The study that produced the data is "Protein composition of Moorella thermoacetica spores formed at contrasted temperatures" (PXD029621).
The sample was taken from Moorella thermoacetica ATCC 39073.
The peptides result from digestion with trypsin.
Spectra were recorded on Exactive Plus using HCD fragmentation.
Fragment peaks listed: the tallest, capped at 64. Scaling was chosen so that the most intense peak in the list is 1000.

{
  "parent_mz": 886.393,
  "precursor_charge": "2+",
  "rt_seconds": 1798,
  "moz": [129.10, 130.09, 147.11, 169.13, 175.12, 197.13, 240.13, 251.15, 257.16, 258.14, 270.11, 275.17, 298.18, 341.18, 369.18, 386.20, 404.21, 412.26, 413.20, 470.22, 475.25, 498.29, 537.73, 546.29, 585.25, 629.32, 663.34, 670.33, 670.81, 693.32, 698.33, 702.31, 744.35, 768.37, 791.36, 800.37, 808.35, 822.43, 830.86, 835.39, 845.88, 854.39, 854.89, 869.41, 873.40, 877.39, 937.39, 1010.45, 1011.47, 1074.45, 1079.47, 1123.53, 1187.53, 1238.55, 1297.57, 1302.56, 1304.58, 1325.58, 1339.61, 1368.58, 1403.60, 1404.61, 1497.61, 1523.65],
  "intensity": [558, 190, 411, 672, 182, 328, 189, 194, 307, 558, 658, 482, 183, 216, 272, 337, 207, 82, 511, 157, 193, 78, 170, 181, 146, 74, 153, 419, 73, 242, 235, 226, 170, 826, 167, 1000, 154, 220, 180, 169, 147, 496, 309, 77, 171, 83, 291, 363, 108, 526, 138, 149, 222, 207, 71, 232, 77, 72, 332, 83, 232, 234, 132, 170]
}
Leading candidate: GDPVTDLHEDM[+15.9949]AAEQK (very high, 99%)
PTMs: oxidation on M11; Monoisotopic mass: 1770.7730 Da; Cleavages seen: 14 of 15; Precursor neutral mass: 1770.771 Da; Stretches of unproven order: G1-D2
Identified fragments: y1-18 = 129.10; y1-17 = 130.09; y1 = 147.11; internal PV-28 = 169.13; internal PV = 197.13; internal LH = 251.15; y2-18 = 257.16; y2-17 = 258.14; b3 = 270.11; y2 = 275.17; internal PVT = 298.18; a4 = 341.18; b4 = 369.18; y3-18 = 386.20; y3 = 404.21; internal DPVT = 413.20; b5 = 470.22; y4 = 475.25; y9^2 = 537.73; y5 = 546.29; b6 = 585.25; internal PVTDLH = 663.34; y6 = 693.32; b7 = 698.33; y12^2 = 702.31; y7-64 = 744.35; y14-64^2 = 768.37; y14-18^2 = 791.36; y14^2 = 800.37; y7 = 808.35; b8 = 835.39; parent-64^2 = 854.39; y8-64 = 873.40; parent-18^2 = 877.39; y8 = 937.39; y9-64 = 1010.45; y9 = 1074.45; b10 = 1079.47; y10-64 = 1123.53; y10 = 1187.53; y11-64 = 1238.55; y11 = 1302.56; b13-64 = 1304.58; y12-64 = 1339.61; b13 = 1368.58; y12 = 1403.60; y12 13C = 1404.61; b14 = 1497.61